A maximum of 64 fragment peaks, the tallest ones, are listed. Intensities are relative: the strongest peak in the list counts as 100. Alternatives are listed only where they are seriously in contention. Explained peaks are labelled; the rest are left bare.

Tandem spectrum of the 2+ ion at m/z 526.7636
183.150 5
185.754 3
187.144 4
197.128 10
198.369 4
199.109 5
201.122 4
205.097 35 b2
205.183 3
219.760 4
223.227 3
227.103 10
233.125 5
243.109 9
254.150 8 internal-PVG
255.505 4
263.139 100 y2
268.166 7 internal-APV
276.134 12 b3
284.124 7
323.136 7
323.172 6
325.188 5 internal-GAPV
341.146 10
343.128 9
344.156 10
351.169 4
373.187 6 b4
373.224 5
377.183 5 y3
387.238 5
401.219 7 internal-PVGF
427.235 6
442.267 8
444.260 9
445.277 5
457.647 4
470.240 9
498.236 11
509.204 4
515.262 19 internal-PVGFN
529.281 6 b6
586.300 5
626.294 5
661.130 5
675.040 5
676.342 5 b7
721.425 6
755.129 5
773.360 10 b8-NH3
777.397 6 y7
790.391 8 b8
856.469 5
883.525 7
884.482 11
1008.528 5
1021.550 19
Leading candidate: FGAPVGFNPF (99%)
Molecular formula: C53H69N11O12 | Mass error: -0.1 ppm | Share of listed intensity explained: 47% | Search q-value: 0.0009 | Protein match: Myosin tail region-interacting protein MTI1 (BBC1, P47068) | Protein positions: 431-440 | Protein's organism: Saccharomyces cerevisiae | Observed mass: 1051.513 Da | Cleavage: one end was not made by the enzyme | Residues whose order the peaks leave open: F1-G2, V5-G6, P9-F10

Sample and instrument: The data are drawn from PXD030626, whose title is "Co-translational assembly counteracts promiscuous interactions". The sample derives from Saccharomyces cerevisiae. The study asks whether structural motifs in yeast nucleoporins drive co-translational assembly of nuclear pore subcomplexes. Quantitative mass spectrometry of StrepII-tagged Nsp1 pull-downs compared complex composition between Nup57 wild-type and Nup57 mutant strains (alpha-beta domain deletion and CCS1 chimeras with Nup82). The sample: material: affinity pull-down eluate. Digestion enzyme: trypsin. The mass spectrometer was Orbitrap Fusion Lumos. Fragments with a clear isotope pattern were recalculated as singly charged ions.